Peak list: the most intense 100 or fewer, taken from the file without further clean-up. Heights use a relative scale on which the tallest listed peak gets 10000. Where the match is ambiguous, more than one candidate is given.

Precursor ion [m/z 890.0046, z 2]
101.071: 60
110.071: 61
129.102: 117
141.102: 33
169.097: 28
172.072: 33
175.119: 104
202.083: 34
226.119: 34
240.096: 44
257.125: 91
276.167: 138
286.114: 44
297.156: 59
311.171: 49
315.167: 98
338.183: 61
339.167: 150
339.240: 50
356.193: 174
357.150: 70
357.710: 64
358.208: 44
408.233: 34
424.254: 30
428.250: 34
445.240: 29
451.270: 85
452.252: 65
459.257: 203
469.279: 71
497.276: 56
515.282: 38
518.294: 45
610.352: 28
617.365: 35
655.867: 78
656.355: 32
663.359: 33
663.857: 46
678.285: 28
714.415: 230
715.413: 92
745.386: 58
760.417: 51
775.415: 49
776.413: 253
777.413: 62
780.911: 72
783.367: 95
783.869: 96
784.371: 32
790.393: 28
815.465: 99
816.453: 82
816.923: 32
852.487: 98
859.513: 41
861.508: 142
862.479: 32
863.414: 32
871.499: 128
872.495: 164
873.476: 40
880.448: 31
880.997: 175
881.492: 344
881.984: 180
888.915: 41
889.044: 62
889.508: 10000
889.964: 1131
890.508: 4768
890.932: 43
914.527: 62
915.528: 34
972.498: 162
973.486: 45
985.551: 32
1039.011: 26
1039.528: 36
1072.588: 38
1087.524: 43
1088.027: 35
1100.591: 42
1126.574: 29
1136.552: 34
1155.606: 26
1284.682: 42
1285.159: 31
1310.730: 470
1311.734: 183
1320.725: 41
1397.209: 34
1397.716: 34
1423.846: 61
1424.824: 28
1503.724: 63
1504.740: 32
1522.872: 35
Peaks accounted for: a1 = 101.071, y1-H2O = 129.102, b2-NH3 = 240.096, b2 = 257.125, b3-H2O = 338.183, b3-NH3 = 339.167, int(PLK) = 339.240, b3 = 356.193, b4-H2O = 451.270, b4-NH3 = 452.252, y4 = 459.257, b4 = 469.279, b11++ = 610.352, y12++ = 655.867, y6-NH3 = 656.355, y7 = 760.417, parent-H2O++ = 880.997, parent-NH3++ = 881.492, y9 = 972.498, y10 = 1100.591, y12 = 1310.730, y12 13C = 1311.734, y14 = 1522.872
Peptide call: QQVIPLKPDSLTPQSK, probability 99%
Calculated monoisotopic mass: 1777.9938 Da
Matched intensity: 12%
Backbone bonds with an ion: 8 of 15
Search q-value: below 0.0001
Protein: Efflux transporter, RND family, MFP subunit (Amuc_0219, B2UMB3)
Protein positions: 366-381
Species: Akkermansia muciniphila
Order taken from the database: P5-L6, P8-D9, S10-L11, P13-K16

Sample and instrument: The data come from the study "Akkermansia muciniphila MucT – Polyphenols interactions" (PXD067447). Derived from Akkermansia muciniphila ATCC BAA-835. Sample conditions: strain: MucT (ATCC BAA-835); material: cells; medium: basal medium; treatment: vehicle control; time: 21 h. Enzyme: trypsin. Instrument: Orbitrap Exploris 480, HCD.